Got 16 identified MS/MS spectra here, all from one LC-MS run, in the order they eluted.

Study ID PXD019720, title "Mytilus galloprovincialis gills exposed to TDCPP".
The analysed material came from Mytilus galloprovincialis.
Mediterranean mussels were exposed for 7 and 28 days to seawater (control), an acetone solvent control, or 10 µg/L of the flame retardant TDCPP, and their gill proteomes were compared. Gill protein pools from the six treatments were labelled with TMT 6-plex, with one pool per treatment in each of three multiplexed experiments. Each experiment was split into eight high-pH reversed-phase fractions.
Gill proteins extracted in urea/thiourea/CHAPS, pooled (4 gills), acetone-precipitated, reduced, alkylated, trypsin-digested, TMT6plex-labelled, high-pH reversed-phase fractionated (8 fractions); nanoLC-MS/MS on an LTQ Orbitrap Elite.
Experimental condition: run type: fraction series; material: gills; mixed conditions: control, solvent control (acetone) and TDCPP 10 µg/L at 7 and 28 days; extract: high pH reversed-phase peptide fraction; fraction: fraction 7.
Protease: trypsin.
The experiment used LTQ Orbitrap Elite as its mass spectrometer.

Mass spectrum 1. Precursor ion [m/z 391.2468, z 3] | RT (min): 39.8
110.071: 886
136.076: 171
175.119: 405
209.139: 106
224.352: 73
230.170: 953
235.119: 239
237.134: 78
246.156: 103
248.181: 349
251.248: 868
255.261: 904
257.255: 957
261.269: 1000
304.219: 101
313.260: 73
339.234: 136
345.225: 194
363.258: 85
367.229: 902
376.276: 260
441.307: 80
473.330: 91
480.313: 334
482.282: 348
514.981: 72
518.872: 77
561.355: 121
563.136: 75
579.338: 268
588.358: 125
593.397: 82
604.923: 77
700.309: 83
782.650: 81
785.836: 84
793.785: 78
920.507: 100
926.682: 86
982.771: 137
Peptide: [TMT6plex]-HILPHVAR
P(correct): 99%
Chemical formula: C51[13C]4H91N16[15N]O11; Cleavages seen: 7 of 7; Source protein: ER-derived vesicles protein (MGAL_10B086862, A0A8B6DHY5); Residues: 24-31
Fragment ions: 110.071 Imm-H, 175.119 y1, 230.170 tag ion, 246.156 y2, 339.234 a1, 345.225 y3, 367.229 b1, 480.313 b2, 482.282 y4, 579.338 y5, 593.397 b3

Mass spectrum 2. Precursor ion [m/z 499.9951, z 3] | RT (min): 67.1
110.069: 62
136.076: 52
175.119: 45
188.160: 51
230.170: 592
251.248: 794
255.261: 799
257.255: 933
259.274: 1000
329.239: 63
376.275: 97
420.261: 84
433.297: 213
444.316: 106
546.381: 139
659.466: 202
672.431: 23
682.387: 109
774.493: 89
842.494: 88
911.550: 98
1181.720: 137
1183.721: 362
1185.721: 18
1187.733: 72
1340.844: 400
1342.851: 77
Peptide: [TMT6plex]-K[TMT6plex]HDLLGK[TMT6plex]
P(correct): 90%
Chemical formula: C60[13C]12H123N14[15N]3O16; Cleavages seen: 6 of 6
Fragment ions: 110.069 Imm-H, 230.170 tag ion, 376.275 y1, 420.261 b3^2, 433.297 y2, 546.381 y3, 659.466 y4, 774.493 y5, 911.550 y6

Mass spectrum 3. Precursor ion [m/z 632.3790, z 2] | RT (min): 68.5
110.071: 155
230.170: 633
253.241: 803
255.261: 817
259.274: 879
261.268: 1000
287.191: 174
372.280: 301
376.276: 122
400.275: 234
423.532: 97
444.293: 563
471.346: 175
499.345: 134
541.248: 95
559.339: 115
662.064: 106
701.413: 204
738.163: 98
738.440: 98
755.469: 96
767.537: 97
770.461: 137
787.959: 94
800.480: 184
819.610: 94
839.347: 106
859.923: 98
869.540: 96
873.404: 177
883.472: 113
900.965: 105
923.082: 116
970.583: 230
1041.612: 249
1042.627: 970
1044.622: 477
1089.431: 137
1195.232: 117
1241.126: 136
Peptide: [TMT6plex]-GIVGM[Oxidation]ANK[TMT6plex]
P(correct): 90%
Chemical formula: C49[13C]8H100N12[15N]2O15S; Cleavages seen: 4 of 7
Fragment ions: 230.170 tag ion, 287.191 b1, 372.280 a2, 376.276 y1, 400.275 b2, 471.346 a3, 499.345 b3, 701.413 y5-CH4SO, 800.480 y6-CH4SO

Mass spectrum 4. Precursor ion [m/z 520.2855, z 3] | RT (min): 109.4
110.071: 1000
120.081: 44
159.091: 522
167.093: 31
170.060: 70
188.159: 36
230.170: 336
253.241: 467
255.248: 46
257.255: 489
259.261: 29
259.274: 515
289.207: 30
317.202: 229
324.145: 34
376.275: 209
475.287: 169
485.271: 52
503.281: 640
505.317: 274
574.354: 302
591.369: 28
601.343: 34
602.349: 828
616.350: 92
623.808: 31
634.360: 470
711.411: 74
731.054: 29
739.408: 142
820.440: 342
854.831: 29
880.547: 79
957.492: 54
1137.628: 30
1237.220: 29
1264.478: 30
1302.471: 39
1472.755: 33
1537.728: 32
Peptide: [TMT6plex]-SWVHWEEK[TMT6plex]
P(correct): 99%
Chemical formula: C68[13C]8H109N15[15N]2O18; Cleavages seen: 7 of 7; Source protein: Dynein heavy chain, axonemal (MGAL_10B088269, A0A8B6G7V9); Residues: 1041-1048
Fragment ions: 110.071 Imm-H, 159.091 Imm-W, 230.170 tag ion, 289.207 a1, 317.202 b1, 324.145 internal-HW, 376.275 y1, 475.287 a2, 485.271 b2-H2O, 503.281 b2, 505.317 y2, 574.354 a3, 602.349 b3, 616.350 y3-H2O, 634.360 y3, 711.411 a4, 739.408 b4, 820.440 y4, 957.492 y5

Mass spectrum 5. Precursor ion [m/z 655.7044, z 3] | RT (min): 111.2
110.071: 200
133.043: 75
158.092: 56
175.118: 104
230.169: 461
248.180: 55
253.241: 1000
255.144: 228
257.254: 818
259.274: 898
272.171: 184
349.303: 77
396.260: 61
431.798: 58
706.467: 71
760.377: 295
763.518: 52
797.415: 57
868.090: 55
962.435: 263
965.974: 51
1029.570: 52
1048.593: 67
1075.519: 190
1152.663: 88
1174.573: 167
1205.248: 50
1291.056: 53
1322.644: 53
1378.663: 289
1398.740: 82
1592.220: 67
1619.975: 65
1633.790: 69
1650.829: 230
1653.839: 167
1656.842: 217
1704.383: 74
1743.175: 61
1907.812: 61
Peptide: [TMT6plex]-K[TMT6plex]GFVLSDNTC[Carbamidomethyl]IPR
P(correct): 99%
Chemical formula: C81[13C]8H147N21[15N]2O24S; Cleavages seen: 7 of 12; Source protein: Zonadhesin (MGAL_10B036615, A0A8B6D481); Residues: 995-1007
Fragment ions: 133.043 Imm-C(cam), 158.092 y1-NH3, 175.118 y1, 230.169 tag ion, 255.144 y2-NH3, 272.171 y2, 396.260 b3^2, 760.377 y6, 763.518 a3, 962.435 y8, 1075.519 y9, 1174.573 y10, 1378.663 y12

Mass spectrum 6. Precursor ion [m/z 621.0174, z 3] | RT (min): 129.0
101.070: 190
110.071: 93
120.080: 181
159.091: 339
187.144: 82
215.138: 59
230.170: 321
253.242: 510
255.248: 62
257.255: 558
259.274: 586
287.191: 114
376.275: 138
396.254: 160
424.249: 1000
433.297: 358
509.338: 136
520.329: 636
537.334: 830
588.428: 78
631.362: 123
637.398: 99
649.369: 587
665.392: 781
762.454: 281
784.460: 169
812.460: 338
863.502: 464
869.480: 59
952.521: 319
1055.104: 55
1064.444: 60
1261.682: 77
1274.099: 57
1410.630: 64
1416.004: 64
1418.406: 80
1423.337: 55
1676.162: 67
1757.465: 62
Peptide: [TMT6plex]-GHIQFWTLESGK[TMT6plex]
P(correct): 99%
Chemical formula: C81[13C]8H135N19[15N]2O22; Cleavages seen: 11 of 11; Source protein: Echinoderm microtubule-associated protein-like 1/2 (MGAL_10B062815, A0A8B6GX62); Residues: 392-403
Fragment ions: 101.070 Imm-Q, 110.071 Imm-H, 120.080 Imm-F, 159.091 Imm-W, 187.144 internal-TL-CO, 215.138 internal-TL, 230.170 tag ion, 287.191 b1, 376.275 y1, 396.254 a2, 424.249 b2, 433.297 y2, 509.338 a3, 520.329 y3, 537.334 b3, 631.362 y4-H2O, 637.398 a4, 649.369 y4, 665.392 b4, 762.454 y5, 784.460 a5, 812.460 b5, 863.502 y6

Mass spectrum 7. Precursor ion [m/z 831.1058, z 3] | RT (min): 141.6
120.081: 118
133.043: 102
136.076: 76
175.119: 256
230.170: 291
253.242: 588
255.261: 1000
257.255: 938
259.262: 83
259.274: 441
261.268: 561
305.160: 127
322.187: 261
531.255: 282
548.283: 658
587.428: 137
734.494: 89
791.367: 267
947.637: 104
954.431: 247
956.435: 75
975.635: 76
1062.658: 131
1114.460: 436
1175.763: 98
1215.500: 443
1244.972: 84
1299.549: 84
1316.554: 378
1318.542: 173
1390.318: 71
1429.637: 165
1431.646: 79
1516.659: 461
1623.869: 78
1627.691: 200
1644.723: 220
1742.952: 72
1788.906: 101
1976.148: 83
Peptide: [TMT6plex]-K[TMT6plex]FIQSLTTC[Carbamidomethyl]YNEPEFR
P(correct): 99%
Chemical formula: C107[13C]8H177N25[15N]2O32S; Cleavages seen: 13 of 15; Source protein: Uncharacterized protein (MGAL_10B075831, A0A8B6FBQ4); Residues: 84-99
Fragment ions: 120.081 Imm-F, 133.043 Imm-C(cam), 136.076 Imm-Y, 175.119 y1, 230.170 tag ion, 305.160 y2-NH3, 322.187 y2, 531.255 y4-NH3, 548.283 y4, 587.428 b1, 734.494 b2, 791.367 y6, 947.637 a4, 954.431 y7, 975.635 b4, 1062.658 b5, 1114.460 y8, 1175.763 b6, 1215.500 y9, 1316.554 y10, 1429.637 y11, 1516.659 y12, 1627.691 y13-NH3, 1644.723 y13

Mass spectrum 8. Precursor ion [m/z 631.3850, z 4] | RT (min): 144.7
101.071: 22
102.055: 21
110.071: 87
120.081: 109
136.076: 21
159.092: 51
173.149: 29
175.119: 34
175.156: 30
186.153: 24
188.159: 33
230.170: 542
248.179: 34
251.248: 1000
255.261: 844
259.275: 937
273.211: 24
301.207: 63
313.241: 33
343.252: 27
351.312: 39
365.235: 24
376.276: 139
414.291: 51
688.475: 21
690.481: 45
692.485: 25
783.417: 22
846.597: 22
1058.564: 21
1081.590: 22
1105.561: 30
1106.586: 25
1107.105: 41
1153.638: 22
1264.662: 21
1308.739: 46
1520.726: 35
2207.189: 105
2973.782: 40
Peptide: [TMT6plex]-ALK[TMT6plex]EWQAFEDLK[TMT6plex]K[TMT6plex]
P(correct): 90%
Chemical formula: C107[13C]16H196N22[15N]4O29; Cleavages seen: 3 of 12; Source protein: Dynein heavy chain, axonemal (MGAL_10B085544, A0A8B6FT09); Residues: 1466-1478
Fragment ions: 101.071 Imm-Q, 102.055 Imm-E, 120.081 Imm-F, 159.092 Imm-W, 230.170 tag ion, 273.211 a1, 301.207 b1, 376.276 y1, 414.291 b2

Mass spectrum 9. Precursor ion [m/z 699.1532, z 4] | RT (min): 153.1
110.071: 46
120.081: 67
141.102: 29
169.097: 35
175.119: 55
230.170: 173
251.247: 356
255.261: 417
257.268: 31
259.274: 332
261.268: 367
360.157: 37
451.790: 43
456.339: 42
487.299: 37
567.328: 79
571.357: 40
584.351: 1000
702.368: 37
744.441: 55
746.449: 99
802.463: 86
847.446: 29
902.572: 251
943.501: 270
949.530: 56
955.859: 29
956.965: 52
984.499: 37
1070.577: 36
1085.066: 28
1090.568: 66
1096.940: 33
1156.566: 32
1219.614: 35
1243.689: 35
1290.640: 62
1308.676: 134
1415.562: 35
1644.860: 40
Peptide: [TMT6plex]-K[TMT6plex]VTDPFK[TMT6plex]AEFPFDPAIQR
P(correct): 90%
Chemical formula: C123[13C]12H208N27[15N]3O33; Cleavages seen: 8 of 17; Source protein: NADH dehydrogenase [ubiquinone] 1 beta subcomplex subunit 4 (MGAL_10B013006, A0A8B6D1E5); Residues: 43-60
Fragment ions: 120.081 Imm-F, 141.102 internal-PA-CO, 169.097 internal-PA, 175.119 y1, 230.170 tag ion, 360.157 internal-DPF, 451.790 b4^2, 487.299 y4, 567.328 y5-NH3, 584.351 y5, 802.463 internal-PFK[TMT6plex]AE, 902.572 b4, 943.501 y8, 949.530 internal-PFK[TMT6plex]AEF, 1090.568 y9, 1219.614 y10, 1290.640 y11

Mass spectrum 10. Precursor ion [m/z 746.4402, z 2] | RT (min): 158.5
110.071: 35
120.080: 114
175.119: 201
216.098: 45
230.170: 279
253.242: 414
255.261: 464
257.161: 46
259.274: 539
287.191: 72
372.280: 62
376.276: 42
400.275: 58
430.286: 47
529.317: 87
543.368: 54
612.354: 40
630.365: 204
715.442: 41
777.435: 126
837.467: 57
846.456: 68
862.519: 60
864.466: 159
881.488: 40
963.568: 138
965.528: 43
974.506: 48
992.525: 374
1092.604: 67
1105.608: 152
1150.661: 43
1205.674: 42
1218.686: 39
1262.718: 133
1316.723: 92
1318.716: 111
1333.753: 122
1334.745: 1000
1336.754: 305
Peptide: [TMT6plex]-GLETFSQIIVR
P(correct): 99%
Chemical formula: C65[13C]4H115N16[15N]O19; Cleavages seen: 10 of 10; Source protein: Beta-hexosaminidase (MGAL_10B046843, A0A8B6FAD1); Residues: 157-167
Fragment ions: 120.080 Imm-F, 175.119 y1, 230.170 tag ion, 257.161 y2-NH3, 287.191 b1, 372.280 a2, 400.275 b2, 529.317 b3, 612.354 b4-H2O, 630.365 b4, 715.442 y6, 777.435 b5, 846.456 b6-H2O, 862.519 y7, 864.466 b6, 963.568 y8, 974.506 b7-H2O, 992.525 b7, 1092.604 y9, 1105.608 b8, 1218.686 b9

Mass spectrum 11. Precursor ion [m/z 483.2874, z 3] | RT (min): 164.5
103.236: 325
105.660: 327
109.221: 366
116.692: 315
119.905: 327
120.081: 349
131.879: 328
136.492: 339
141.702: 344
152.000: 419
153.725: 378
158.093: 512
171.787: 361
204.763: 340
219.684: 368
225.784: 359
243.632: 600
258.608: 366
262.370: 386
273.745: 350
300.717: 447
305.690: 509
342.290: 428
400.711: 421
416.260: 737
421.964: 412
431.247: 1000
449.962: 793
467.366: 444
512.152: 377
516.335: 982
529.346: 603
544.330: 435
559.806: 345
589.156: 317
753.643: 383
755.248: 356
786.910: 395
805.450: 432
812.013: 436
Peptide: [TMT6plex]-SNLVFELGLAR
P(correct): 98%
Chemical formula: C63[13C]4H111N16[15N]O18; Cleavages seen: 5 of 10
Fragment ions: 120.081 Imm-F, 158.093 y1-NH3, 416.260 y4, 431.247 b2, 516.335 a3, 529.346 y5, 544.330 b3, 805.450 y7

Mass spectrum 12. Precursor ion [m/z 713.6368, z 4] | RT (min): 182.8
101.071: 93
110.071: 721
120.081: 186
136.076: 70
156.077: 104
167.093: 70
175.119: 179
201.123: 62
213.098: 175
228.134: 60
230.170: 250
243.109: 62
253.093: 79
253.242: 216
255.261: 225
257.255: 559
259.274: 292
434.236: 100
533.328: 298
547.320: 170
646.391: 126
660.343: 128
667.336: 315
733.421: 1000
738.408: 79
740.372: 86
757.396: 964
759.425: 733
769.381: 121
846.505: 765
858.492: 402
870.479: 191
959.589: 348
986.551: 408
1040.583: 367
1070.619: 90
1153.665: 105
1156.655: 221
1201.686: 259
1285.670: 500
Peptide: [TMT6plex]-LRDENSNLNHDINQLISVISTAR
P(correct): 90%
Chemical formula: C117[13C]4H204N37[15N]O41; Cleavages seen: 10 of 22; Source protein: Golgin subfamily B member 1 (MGAL_10B045670, A0A8B6HSS0); Residues: 138-160
Fragment ions: 101.071 Imm-Q, 110.071 Imm-H, 175.119 y1, 230.170 tag ion, 434.236 y4, 547.320 y5, 646.391 y6, 733.421 y7, 769.381 b11^2, 846.505 y8, 959.589 y9, 1070.619 y10-NH3, 1201.686 y11, 1285.670 b9

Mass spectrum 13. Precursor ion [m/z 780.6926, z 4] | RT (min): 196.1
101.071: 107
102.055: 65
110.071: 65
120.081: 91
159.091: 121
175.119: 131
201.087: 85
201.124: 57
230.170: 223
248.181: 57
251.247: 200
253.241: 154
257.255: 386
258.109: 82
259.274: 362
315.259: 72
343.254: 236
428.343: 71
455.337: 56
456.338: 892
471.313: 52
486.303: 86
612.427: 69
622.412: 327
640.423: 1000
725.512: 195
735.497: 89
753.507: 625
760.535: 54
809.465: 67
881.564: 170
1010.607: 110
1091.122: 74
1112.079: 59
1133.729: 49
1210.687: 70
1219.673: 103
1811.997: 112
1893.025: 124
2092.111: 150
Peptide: [TMT6plex]-LIPSLQEAEVLEEWTGLRPSRPTIR
P(correct): 90%
Chemical formula: C137[13C]4H232N37[15N]O41; Cleavages seen: 9 of 24; Source protein: D-amino-acid oxidase (MGAL_10B010432, A0A8B6CHT6); Residues: 264-288
Fragment ions: 101.071 Imm-Q, 102.055 Imm-E, 159.091 Imm-W, 175.119 y1, 201.087 internal-EA, 201.124 internal-SL, 230.170 tag ion, 258.109 internal-QE, 315.259 a1, 343.254 b1, 428.343 a2, 456.338 b2, 486.303 y4, 612.427 a4, 622.412 b4-H2O, 640.423 b4, 725.512 a5, 735.497 b5-H2O, 753.507 b5, 809.465 y7-NH3, 881.564 b6, 1010.607 b7, 1210.687 b9, 1893.025 y16-NH3, 2092.111 y18-H2O

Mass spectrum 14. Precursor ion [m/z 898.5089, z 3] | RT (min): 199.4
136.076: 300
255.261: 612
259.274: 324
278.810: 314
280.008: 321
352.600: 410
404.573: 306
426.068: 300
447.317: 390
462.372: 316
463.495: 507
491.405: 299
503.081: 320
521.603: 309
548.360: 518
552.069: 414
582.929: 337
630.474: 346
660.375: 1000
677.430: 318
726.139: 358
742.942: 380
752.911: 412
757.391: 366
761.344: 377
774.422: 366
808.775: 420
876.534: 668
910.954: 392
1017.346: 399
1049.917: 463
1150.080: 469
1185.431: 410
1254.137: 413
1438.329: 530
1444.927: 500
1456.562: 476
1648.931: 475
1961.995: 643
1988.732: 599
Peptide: [TMT6plex]-TTLDNPTTVQYAGLIQSLTAK[TMT6plex]
P(correct): 90%
Chemical formula: C114[13C]8H203N27[15N]2O38; Cleavages seen: 5 of 20
Fragment ions: 136.076 Imm-Y, 447.317 y2, 548.360 y3, 660.375 b4, 757.391 b5-NH3, 774.422 b5, 876.534 y6

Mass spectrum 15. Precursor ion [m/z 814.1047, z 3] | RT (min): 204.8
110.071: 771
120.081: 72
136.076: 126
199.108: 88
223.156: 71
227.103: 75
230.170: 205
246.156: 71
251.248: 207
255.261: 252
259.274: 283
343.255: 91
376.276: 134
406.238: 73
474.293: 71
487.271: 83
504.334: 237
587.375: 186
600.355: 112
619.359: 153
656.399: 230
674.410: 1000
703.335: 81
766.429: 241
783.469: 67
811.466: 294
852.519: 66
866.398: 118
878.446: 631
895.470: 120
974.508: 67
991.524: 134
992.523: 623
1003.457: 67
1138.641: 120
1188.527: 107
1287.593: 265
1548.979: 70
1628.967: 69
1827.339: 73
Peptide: [TMT6plex]-IMLSHLVDYFPEFDGAK[TMT6plex]
P(correct): 99%
Chemical formula: C109[13C]8H176N22[15N]2O30S; Cleavages seen: 12 of 16; Source protein: Guanine nucleotide-binding protein subunit alpha (MGAL_10B079922, A0A8B6GHF9); Residues: 259-275
Fragment ions: 110.071 Imm-H, 120.081 Imm-F, 136.076 Imm-Y, 199.108 internal-PE-CO, 227.103 internal-PE, 230.170 tag ion, 343.255 b1, 376.276 y1, 406.238 b5^2, 474.293 b2, 504.334 y3, 587.375 b3, 619.359 y4, 656.399 b4-H2O, 674.410 b4, 766.429 y5, 783.469 a5, 811.466 b5, 878.446 y6-NH3, 895.470 y6, 974.508 y7-H2O, 992.523 y7, 1138.641 b8
Likely also present: [TMT6plex]-EQLYDILVDVDALHIVANHYSSPGEAR/4 at m/z 814.17, with 246.156 y2, 487.271 b2, 600.355 b3, 703.335 y7, 866.398 y8, 991.524 b6, 1003.457 y9

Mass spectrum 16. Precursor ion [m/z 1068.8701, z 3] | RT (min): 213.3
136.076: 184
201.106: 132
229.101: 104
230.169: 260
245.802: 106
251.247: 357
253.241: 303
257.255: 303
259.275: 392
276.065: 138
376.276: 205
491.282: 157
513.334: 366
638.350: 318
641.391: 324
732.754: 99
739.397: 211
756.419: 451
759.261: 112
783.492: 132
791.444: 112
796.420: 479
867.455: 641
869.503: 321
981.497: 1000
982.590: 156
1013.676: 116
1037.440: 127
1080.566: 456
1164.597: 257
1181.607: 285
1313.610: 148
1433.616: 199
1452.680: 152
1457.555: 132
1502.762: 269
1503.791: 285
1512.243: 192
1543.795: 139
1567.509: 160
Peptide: [TMT6plex]-NFFTGANVTVC[Carbamidomethyl]DFPMYELLDQHK[TMT6plex]
P(correct): 99%
Chemical formula: C140[13C]8H220N32[15N]2O41S2; Cleavages seen: 14 of 22; Source protein: glutathione transferase (MGAL_10B052408, A0A8B6CC47); Residues: 145-167
Fragment ions: 136.076 Imm-Y, 201.106 internal-PM-CO, 229.101 internal-PM, 230.169 tag ion, 276.065 internal-C[Carbamidomethyl]D, 376.276 y1, 491.282 b2, 513.334 y2, 638.350 b3, 641.391 y3, 739.397 b4, 756.419 y4, 796.420 b5, 867.455 b6, 869.503 y5, 981.497 b7, 982.590 y6, 1080.566 b8, 1164.597 b9-NH3, 1181.607 b9